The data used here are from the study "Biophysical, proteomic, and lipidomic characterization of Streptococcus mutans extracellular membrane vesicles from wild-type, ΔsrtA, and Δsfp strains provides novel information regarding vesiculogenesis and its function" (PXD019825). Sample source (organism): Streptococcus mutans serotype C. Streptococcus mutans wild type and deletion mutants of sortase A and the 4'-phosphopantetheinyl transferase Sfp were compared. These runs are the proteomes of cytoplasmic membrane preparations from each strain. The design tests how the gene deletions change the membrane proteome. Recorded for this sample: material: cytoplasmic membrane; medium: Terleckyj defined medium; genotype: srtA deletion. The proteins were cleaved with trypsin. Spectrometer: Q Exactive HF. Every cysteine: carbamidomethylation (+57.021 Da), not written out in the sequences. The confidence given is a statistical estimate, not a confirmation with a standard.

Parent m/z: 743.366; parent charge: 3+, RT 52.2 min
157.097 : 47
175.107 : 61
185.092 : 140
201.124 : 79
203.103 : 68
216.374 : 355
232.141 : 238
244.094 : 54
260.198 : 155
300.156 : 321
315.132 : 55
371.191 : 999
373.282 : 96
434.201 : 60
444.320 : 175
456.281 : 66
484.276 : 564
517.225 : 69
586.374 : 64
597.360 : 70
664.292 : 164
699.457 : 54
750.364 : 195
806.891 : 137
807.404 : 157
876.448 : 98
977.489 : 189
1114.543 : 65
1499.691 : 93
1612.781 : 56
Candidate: TTENAVIGVNDHTLVTESDGR - 0.99
Elemental formula: C91H150N28O37 | Matched intensity: 34% | Cleavages seen: 10 of 20 | Measured neutral mass: 2227.076 Da
Matched peaks:
a2	175.107
b2-H2O	185.092
b2	203.103
y2	232.141
internal-ENA	315.132
y4	434.201
b5	517.225
y6	664.292
y14++	750.364
y15++	806.891
y8	876.448
y9	977.489
b11	1114.543
y14	1499.691
y15	1612.781